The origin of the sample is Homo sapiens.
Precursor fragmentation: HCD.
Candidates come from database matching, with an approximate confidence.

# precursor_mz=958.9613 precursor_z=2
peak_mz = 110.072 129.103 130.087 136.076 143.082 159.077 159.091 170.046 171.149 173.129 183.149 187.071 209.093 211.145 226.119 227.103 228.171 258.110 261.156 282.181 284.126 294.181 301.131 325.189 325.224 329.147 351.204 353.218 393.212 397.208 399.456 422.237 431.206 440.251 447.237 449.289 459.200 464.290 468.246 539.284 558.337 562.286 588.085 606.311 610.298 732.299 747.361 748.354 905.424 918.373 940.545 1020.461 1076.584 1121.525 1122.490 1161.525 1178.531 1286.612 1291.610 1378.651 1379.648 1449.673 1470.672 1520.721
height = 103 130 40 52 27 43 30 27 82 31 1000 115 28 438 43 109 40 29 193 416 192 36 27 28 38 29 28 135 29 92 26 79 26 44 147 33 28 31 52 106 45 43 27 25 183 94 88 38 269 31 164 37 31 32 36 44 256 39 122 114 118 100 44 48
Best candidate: GEPIAASLGTDGTHYWNK [very strong, 99%]
Calculated mass: 1915.9064 Da
Source protein: Dihydropyrimidinase (DPYS, Q14117)
Protein positions: 270-287
Organism: Homo sapiens
Observed mass: 1915.908 Da
Peaks accounted for:
m/z 282.18: PIA internal
m/z 905.42: y7
m/z 1178.53: y10
m/z 261.16: y2
m/z 284.13: b3
m/z 610.30: y4
m/z 447.24: y3
m/z 353.22: PIAA internal
m/z 129.10: y1-H2O
m/z 1291.61: y11
m/z 1379.65: y12 M+1
m/z 187.07: b2
m/z 1378.65: y12
m/z 539.28: b6
m/z 110.07: immonium H
m/z 1449.67: y13
m/z 397.21: b4
m/z 747.36: y5
m/z 136.08: immonium Y
m/z 468.25: b5
m/z 1520.72: y14
m/z 1470.67: b15
m/z 440.25: a5
m/z 159.08: a2
m/z 130.09: y1-NH3
m/z 1020.46: y8
m/z 159.09: immonium W
m/z 459.20: GTHY internal